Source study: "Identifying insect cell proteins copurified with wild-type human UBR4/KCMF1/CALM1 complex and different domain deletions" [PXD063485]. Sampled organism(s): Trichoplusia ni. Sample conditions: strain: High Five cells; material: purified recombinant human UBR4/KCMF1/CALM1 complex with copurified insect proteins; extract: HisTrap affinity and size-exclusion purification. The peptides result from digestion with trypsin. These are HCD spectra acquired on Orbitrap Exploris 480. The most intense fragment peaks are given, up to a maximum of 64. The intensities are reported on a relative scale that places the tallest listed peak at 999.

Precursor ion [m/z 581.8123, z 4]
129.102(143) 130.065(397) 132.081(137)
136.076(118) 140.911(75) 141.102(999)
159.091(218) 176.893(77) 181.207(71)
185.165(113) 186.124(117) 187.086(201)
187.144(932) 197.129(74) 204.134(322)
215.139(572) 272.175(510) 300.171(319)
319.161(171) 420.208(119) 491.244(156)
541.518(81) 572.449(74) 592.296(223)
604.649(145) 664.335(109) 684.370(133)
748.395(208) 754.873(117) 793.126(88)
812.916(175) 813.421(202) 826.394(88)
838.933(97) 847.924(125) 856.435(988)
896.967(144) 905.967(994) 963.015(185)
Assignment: LWTLVSEQSRLK[+57.0215]YATATDGK
Conf.: fair, 70%
Next best: none
Fragment matches:
* 204.134 = y2
* 319.161 = y3
* 420.208 = y4
* 491.244 = y5
* 592.296 = y6
* 826.394 = y8
* 684.370 = y12(2+)
* 748.395 = y13(2+)
* 812.916 = y14(2+)
* 856.435 = y15(2+)
* 905.967 = y16(2+)
* 300.171 = b2
* 129.102 = y1-H2O
* 186.124 = y2-H2O
* 847.924 = y15-NH3(2+)
* 896.967 = y16-H2O(2+)
* 272.175 = a2
* 187.144 = internal TL-CO
* 197.129 = internal TL-H2O
* 215.139 = internal TL
* 136.076 = Imm-Y
* 159.091 = Imm-W
* 813.421 = y14(2+) M+1